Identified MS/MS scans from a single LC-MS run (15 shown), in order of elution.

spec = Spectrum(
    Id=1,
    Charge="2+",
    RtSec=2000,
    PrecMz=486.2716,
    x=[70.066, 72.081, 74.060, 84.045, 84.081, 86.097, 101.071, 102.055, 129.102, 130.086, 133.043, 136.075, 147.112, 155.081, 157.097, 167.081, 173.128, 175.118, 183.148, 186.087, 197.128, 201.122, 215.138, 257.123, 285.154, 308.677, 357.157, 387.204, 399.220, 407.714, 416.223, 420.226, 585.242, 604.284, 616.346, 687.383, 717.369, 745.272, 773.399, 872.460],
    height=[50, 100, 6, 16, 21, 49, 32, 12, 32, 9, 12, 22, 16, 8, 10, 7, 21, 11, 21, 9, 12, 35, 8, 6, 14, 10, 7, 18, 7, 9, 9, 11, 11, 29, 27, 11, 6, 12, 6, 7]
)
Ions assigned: y1 = 147.112, y3 = 420.226, y5 = 616.346, y5 2+ = 308.677, y6 = 687.383, y8 = 872.460, b2 = 157.097, b3 = 285.154, y1-NH3 = 130.086, a2 = 129.102, internal GQ = 186.087, internal PV = 197.128, internal GQA = 257.123, internal PVC(+57.02) = 357.157, imm(P) = 70.066, imm(V) = 72.081, imm(Q-NH3) = 84.045, imm(K-NH3) = 84.081, imm(L/I) = 86.097, imm(Q) = 101.071, imm(C(cam)) = 133.043
Sequence: VGQAPVC(+57.02)LK
Assignment confidence: 0.99
Competing matches: none found
Molecular formula: C42H74N12O12S
Theoretical neutral mass: 970.5270 Da
Backbone bonds with an ion: 6 of 8
Protein's organism: Sparus aurata

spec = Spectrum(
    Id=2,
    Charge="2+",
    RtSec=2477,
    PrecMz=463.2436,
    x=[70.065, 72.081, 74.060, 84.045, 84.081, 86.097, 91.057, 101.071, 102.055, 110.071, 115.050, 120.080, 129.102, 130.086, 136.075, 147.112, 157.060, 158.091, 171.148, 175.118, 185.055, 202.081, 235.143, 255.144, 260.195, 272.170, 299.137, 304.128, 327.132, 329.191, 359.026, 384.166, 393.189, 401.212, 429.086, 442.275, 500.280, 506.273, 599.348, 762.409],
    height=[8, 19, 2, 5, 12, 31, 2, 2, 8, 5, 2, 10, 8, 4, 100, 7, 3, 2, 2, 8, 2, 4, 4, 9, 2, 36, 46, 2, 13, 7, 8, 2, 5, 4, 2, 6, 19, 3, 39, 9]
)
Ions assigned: y1 = 175.118, y2 = 272.170, y3 = 401.212, y4 = 500.280, y5 = 599.348, y6 = 762.409, b2 = 327.132, y1-NH3 = 158.091, y2-NH3 = 255.144, a2 = 299.137, imm(P) = 70.065, imm(V) = 72.081, imm(E-H2O) = 84.045, imm(E) = 102.055, imm(Y) = 136.075
Sequence: YYVVEPR
Assignment confidence: 0.99
Competing matches: none found
Molecular formula: C44H64N10O12
Theoretical neutral mass: 924.4705 Da
Backbone bonds with an ion: 6 of 6
Protein's organism: Sparus aurata

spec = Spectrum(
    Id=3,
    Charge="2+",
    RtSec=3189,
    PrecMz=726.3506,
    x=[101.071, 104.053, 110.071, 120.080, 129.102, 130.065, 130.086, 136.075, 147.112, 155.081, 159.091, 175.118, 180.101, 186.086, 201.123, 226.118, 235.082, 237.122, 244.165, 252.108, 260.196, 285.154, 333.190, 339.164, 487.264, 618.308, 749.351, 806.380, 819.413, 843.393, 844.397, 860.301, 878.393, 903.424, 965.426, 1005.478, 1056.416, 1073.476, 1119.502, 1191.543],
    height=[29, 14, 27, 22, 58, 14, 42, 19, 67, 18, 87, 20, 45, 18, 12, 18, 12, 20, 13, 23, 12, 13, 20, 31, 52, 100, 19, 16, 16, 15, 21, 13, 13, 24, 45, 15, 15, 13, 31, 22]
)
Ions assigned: y1 = 147.112, y2 = 333.190, y4 = 487.264, y10 2+ = 618.308, b7 = 878.393, b8 = 965.426, b10 = 1119.502, y1-H2O = 129.102, y1-NH3 = 130.086, internal PG = 155.081, imm(Y) = 136.075, imm(W) = 159.091
Sequence: TDLRDNYSPGWK
Assignment confidence: 0.90
Competing matches: none found
Molecular formula: C64H94N18O21
Theoretical neutral mass: 1450.6841 Da
Backbone bonds with an ion: 5 of 11
Protein's organism: Sparus aurata

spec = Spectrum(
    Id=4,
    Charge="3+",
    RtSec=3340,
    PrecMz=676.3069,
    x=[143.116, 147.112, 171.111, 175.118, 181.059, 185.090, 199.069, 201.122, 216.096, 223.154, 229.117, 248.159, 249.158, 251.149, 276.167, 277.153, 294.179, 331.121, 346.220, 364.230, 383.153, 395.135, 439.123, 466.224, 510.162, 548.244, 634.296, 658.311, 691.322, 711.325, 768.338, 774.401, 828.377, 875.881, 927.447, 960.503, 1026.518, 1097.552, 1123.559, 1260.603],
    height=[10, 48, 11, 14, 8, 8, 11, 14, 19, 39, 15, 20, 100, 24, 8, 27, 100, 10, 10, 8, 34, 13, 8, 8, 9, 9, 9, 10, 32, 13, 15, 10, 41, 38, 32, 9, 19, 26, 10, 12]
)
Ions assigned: y1 = 147.112, y2 = 248.159, y6 = 634.296, y7 = 691.322, y8 = 828.377, y9 = 927.447, y10 = 1026.518, y11 = 1097.552, y12 = 1260.603, y14 2+ = 768.338, y16 2+ = 875.881, b2 = 277.153, a2 = 249.158, internal AV-CO = 143.116, internal AV = 171.111, internal LS = 201.122, internal SQ = 216.096, internal SQD = 331.121, internal C(+57.02)YA = 395.135, internal DC(+57.02)Y = 439.123, internal DC(+57.02)YA = 510.162
Sequence: YLSQDC(+57.02)YAVVHGGAEETK
Assignment confidence: 0.90
Competing matches: none found
Molecular formula: C87H131N23O31S
Theoretical neutral mass: 2025.9102 Da
Backbone bonds with an ion: 11 of 17
Protein's organism: Sparus aurata

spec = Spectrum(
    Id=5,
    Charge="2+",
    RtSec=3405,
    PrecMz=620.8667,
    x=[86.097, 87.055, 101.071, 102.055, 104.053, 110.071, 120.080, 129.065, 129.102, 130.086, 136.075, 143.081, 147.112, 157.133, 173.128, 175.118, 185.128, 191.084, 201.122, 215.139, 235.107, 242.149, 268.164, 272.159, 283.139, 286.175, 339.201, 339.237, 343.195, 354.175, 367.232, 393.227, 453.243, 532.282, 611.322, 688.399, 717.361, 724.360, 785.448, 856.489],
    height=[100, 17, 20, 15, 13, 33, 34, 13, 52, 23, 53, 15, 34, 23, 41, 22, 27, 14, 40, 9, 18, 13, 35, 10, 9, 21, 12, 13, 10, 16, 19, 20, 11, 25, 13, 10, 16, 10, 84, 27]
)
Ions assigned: y1 = 147.112, y8 = 688.399, y9 = 785.448, y9 2+ = 393.227, y10 = 856.489, b2 = 185.128, b3 = 286.175, y1-H2O = 129.102, y1-NH3 = 130.086, b3-H2O = 268.164, b4-H2O = 367.232, a2 = 157.133, internal GA-CO = 101.071, internal GA = 129.065, internal AA = 143.081, internal TV-CO = 173.128, internal TV = 201.122, internal LT = 215.139, internal AAV = 242.149, internal TVA = 272.159, internal APGG = 283.139, internal PGGAA = 354.175, internal PGGAAV = 453.243, imm(L/I) = 86.097
Sequence: ALTVAPGGAAVSVK
Assignment confidence: 0.90
Competing matches: none found
Molecular formula: C55H97N15O17
Theoretical neutral mass: 1239.7187 Da
Backbone bonds with an ion: 6 of 13
Protein's organism: Sparus aurata

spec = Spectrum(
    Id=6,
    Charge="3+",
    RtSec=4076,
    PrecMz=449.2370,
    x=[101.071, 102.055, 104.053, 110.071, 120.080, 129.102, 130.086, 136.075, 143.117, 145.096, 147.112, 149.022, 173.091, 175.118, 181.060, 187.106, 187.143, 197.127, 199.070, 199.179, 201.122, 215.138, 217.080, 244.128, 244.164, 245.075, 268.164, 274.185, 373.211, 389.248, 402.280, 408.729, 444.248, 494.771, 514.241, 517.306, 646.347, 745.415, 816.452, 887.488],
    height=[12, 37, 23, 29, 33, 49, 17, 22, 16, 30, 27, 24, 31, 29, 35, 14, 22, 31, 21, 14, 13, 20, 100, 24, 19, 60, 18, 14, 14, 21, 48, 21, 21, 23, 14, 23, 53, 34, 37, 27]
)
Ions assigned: y1 = 147.112, y3 = 402.280, y4 = 517.306, y5 = 646.347, y6 = 745.415, y6 2+ = 373.211, y7 = 816.452, y7 2+ = 408.729, y8 = 887.488, y8 2+ = 444.248, y9 2+ = 494.771, b2 = 245.075, y1-H2O = 129.102, y1-NH3 = 130.086, a2 = 217.080, internal TA-CO = 145.096, internal TA = 173.091, internal LT-CO = 187.143, internal LT-H2O = 197.127, internal LT = 215.138, internal TAA = 244.128, imm(E) = 102.055
Sequence: DELTAAVEDVRK
Assignment confidence: 0.99
Competing matches: none found
Molecular formula: C56H96N16O22
Theoretical neutral mass: 1344.6885 Da
Backbone bonds with an ion: 9 of 11
Protein's organism: Sparus aurata

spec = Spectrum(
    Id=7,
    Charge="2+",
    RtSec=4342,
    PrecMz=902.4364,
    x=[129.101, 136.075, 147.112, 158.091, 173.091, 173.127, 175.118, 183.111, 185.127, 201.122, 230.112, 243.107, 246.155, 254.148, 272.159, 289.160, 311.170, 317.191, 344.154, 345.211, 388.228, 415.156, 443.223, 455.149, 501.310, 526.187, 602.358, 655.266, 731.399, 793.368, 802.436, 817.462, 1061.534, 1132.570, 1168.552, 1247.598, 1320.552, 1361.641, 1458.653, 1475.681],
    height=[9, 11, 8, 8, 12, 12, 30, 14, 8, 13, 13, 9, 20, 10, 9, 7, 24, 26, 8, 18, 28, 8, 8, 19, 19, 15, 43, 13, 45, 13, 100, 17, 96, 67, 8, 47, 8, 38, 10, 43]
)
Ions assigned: y1 = 175.118, y2 = 246.155, y3 = 317.191, y4 = 388.228, y5 = 501.310, y6 = 602.358, y7 = 731.399, y8 = 802.436, y10 = 1061.534, y11 = 1132.570, y12 = 1247.598, y13 = 1361.641, y14 = 1475.681, b2 = 201.122, b4 = 443.223, y1-NH3 = 158.091, y14-NH3 = 1458.653, y15-H2O 2+ = 793.368, b2-H2O = 183.111, b3-H2O = 311.170, b6-NH3 = 655.266, a2 = 173.127, internal LA = 185.127, internal TQ = 230.112, internal QN = 243.107, internal TQN = 344.154, internal NNDA = 415.156
Sequence: VTQNNDAC(+57.02)VAETLAAAR
Assignment confidence: 0.99
Competing matches: none found
Molecular formula: C72H122N24O28S
Theoretical neutral mass: 1802.8581 Da
Backbone bonds with an ion: 14 of 16
Protein's organism: Sparus aurata

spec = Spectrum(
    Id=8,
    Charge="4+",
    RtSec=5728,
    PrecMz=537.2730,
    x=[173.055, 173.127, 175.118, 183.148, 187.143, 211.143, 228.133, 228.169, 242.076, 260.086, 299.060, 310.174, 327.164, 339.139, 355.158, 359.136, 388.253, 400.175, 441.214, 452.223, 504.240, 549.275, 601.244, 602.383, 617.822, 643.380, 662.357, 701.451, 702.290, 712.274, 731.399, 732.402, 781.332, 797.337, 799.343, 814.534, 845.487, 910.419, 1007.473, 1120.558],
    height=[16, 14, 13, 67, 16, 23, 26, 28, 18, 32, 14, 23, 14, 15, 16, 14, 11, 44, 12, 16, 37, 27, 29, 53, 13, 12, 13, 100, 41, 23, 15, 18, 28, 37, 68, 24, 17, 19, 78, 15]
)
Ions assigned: y2 = 310.174, y3 = 441.214, y4 = 601.244, y5 = 702.290, y6 = 799.343, y6 2+ = 400.175, b2 = 228.169, b12 2+ = 617.822, y6-H2O = 781.332, b2-NH3 = 211.143, internal SGGH = 339.139, internal PTC(+57.02) = 359.136, internal PISGGH = 549.275
Sequence: VKPISGGHIETDLPTC(+57.02)MYK
Assignment confidence: 0.90
Competing matches: none found
Molecular formula: C94H152N24O29S2
Theoretical neutral mass: 2145.0598 Da
Backbone bonds with an ion: 7 of 18
Protein's organism: Sparus aurata

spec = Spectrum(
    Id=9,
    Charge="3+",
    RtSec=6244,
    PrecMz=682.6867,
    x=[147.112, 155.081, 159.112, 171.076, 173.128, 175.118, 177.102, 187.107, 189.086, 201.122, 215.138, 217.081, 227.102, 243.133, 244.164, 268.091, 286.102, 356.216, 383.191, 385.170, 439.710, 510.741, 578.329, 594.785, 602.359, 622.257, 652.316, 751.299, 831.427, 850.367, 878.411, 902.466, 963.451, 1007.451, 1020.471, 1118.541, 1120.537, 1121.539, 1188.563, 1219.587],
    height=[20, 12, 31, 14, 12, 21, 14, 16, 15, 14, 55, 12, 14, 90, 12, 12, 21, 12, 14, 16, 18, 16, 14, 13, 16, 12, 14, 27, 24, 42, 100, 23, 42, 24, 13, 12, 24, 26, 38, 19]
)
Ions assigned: y1 = 175.118, y5 = 602.359, y7 = 831.427, y8 = 902.466, y10 = 1118.541, y11 = 1219.587
Sequence: QGSTLQLVTSEANDVNTIR
Assignment confidence: 0.90
Competing matches: none found
Molecular formula: C84H144N26O33
Theoretical neutral mass: 2045.0389 Da
Backbone bonds with an ion: 6 of 18
Protein's organism: Sparus aurata

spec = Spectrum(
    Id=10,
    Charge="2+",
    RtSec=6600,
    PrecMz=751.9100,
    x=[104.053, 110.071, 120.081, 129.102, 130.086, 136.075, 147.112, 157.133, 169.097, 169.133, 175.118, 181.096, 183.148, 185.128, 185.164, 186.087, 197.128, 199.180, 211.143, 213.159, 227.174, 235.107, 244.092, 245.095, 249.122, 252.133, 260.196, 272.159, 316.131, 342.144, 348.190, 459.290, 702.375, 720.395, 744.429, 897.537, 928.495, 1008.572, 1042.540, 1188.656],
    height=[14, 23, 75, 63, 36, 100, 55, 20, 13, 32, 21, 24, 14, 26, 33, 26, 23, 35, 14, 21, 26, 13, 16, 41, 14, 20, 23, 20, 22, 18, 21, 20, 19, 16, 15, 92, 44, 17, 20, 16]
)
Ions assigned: y1 = 147.112, y2 = 260.196, y4 = 459.290, y6 = 702.375, b2 = 227.174, y1-H2O = 129.102, y1-NH3 = 130.086, a2 = 199.180, imm(F) = 120.081
Sequence: LLEANFINEAQLK
Assignment confidence: 0.85
Competing matches: IAYINPELALEEK - 0.10
The evidence is split between these peptides.
Molecular formula: C68H111N17O21
Theoretical neutral mass: 1501.8140 Da
Backbone bonds with an ion: 5 of 12

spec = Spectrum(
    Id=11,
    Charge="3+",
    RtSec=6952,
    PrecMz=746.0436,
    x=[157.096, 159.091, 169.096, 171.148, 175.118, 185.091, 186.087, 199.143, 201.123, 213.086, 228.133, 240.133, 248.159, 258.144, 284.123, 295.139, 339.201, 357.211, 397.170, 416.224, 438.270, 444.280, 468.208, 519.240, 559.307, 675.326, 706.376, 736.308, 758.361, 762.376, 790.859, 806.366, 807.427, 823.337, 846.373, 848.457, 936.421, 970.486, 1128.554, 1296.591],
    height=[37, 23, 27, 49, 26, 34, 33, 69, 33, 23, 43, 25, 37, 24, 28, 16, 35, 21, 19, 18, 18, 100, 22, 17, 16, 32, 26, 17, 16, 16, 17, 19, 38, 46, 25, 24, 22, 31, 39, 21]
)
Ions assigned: y2 = 248.159, y4 = 444.280, y5 = 559.307, y6 = 706.376, y7 = 807.427, y8 = 970.486, y10 = 1128.554, b2 = 157.096
Sequence: GVLNANLNPSQGTYTFDPVTK
Assignment confidence: 0.90
Competing matches: none found
Molecular formula: C99H154N26O33
Theoretical neutral mass: 2235.1172 Da
Backbone bonds with an ion: 8 of 20
Protein's organism: Sparus aurata

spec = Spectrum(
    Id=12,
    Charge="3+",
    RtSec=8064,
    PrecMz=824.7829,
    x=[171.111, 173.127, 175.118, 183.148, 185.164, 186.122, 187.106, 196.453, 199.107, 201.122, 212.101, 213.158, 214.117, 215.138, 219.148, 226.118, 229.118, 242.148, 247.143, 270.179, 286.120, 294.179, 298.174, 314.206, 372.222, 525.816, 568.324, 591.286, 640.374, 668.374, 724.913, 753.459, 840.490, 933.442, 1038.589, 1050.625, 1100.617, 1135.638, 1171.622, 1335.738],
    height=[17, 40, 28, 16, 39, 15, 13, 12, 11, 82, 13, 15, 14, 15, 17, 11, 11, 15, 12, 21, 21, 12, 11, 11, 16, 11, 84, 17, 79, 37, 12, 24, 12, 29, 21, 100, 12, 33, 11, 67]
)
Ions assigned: y1 = 175.118, y6 2+ = 372.222, y7 = 840.490, y9 = 1038.589, y10 = 1135.638, y10 2+ = 568.324, b9 = 933.442
Sequence: APLPPDNPMPPPLPPTPDQVIIR
Assignment confidence: 0.90
Competing matches: none found
Molecular formula: C114H182N28O31S
Theoretical neutral mass: 2471.3247 Da
Backbone bonds with an ion: 6 of 22
Protein's organism: Sparus aurata
Likely also present: TVIPGMPTVIPPGLTR (2+, m/z 824.98): b2 = 201.122, b3 = 314.206, y6 = 640.374, y7 = 753.459, y10 = 1050.625, y13 = 1335.738

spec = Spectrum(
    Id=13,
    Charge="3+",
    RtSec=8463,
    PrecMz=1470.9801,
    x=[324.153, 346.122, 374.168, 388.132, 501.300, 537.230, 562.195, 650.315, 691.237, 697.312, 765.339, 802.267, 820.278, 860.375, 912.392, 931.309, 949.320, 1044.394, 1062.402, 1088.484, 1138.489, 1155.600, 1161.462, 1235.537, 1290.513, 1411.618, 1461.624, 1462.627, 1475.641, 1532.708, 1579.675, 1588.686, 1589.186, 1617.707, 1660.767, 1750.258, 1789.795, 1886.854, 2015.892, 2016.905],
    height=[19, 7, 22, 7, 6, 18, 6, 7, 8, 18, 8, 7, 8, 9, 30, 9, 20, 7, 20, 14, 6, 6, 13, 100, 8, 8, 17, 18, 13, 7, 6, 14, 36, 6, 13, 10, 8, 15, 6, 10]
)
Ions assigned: y7 = 912.392, y9 = 1138.489, y10 = 1235.537, y12 = 1461.624, b5 = 562.195, b6 = 691.237, b7 = 820.278, b8 = 949.320, b9 = 1062.402, b10 = 1161.462, b11 = 1290.513, b26 2+ = 1475.641, b28 2+ = 1588.686, b31 2+ = 1750.258, b7-H2O = 802.267, b8-H2O = 931.309, b9-H2O = 1044.394, b28-H2O 2+ = 1579.675, b32-H2O 2+ = 1789.795, internal PEP = 324.153, internal SEE = 346.122, internal EPF = 374.168, internal EEE = 388.132, internal PFEY = 537.230, internal PFEYI = 650.315, internal PPEPFE = 697.312, internal PFEYID = 765.339, y12 iso1 = 1462.627, b28 2+ iso1 = 1589.186
Sequence: DTSEEEEELVEPVSAHGPKIEEEEQEPEPPEPFEYIDE
Assignment confidence: 0.90
Competing matches: none found
Molecular formula: C191H280N42O78
Theoretical neutral mass: 4409.9235 Da
Backbone bonds with an ion: 11 of 37
Protein's organism: Sparus aurata

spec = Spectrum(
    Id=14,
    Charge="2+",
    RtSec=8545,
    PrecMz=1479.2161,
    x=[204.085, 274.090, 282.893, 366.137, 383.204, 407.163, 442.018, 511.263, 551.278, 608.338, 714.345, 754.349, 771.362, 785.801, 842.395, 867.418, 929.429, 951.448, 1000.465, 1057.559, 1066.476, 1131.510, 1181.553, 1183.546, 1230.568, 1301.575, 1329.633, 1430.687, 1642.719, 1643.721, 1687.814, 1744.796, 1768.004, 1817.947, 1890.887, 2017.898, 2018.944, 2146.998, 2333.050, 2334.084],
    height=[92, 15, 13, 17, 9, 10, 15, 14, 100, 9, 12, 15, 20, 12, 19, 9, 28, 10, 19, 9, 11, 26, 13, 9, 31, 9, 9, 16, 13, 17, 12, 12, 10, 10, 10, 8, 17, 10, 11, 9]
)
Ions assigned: y5 = 551.278, y6 = 714.345, y7 = 771.362, y8 = 842.395, y9 = 929.429, y10 = 1000.465, y11 = 1131.510, y12 = 1230.568, y13 = 1329.633, y14 = 1430.687, y17 = 1687.814, y20 = 2017.898, b11 = 1183.546, y7-NH3 = 754.349, b7-H2O = 608.338, internal PVW = 383.204, internal PVWQ = 511.263
Sequence: LASSAPVWQQDSSAVTVVMASAGYPGSYK
Assignment confidence: 0.90
Competing matches: none found
Molecular formula: C131H201N33O43S
Theoretical neutral mass: 2956.4277 Da
Backbone bonds with an ion: 13 of 28
Protein's organism: Sparus aurata

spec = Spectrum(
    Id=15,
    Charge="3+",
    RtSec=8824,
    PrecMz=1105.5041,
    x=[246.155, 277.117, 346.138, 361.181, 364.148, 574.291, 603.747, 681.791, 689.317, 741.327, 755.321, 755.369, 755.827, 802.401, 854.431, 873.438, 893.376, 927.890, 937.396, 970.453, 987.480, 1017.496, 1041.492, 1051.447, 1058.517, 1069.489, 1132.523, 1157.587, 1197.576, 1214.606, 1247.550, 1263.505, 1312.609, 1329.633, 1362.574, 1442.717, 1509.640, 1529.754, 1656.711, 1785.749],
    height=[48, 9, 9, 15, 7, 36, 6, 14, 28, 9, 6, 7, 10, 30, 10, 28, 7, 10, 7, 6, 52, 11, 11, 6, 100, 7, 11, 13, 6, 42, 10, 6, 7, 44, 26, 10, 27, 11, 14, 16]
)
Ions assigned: y2 = 246.155, y3 = 361.181, y5 = 574.291, y6 = 689.317, y7 = 802.401, y8 = 873.438, y9 = 987.480, y10 = 1058.517, y11 = 1157.587, y12 = 1214.606, y13 = 1329.633, y14 = 1442.717, y15 = 1529.754, b7 = 755.369, b8 = 854.431, b9 = 1017.496, b10 = 1132.523, b11 = 1247.550, b12 = 1362.574, b12 2+ = 681.791, b13 = 1509.640, b13 2+ = 755.321, b14 = 1656.711, b15 = 1785.749, b15 2+ = 893.376, y9-NH3 = 970.453, y10-NH3 = 1041.492, y12-NH3 = 1197.576, y13-NH3 = 1312.609, b16-H2O 2+ = 927.890, internal FE = 277.117, internal FES-H2O = 346.138, internal FES = 364.148, b13 2+ iso1 = 755.827
Sequence: VGPDTERVYDDDFFESLDGVANALDNVDAR
Assignment confidence: 0.99
Competing matches: none found
Molecular formula: C142H212N38O54
Theoretical neutral mass: 3313.5011 Da
Backbone bonds with an ion: 21 of 29
Protein's organism: Sparus aurata

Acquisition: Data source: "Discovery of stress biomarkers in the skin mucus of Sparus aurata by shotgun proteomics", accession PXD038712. Origin (species): Sparus aurata. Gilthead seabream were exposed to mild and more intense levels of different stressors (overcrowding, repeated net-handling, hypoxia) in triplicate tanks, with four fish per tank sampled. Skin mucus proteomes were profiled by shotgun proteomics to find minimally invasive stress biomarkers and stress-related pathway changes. Experimental condition: material: skin mucus; treatment: hypoxia. Digest: trypsin. Instrument = Q Exactive.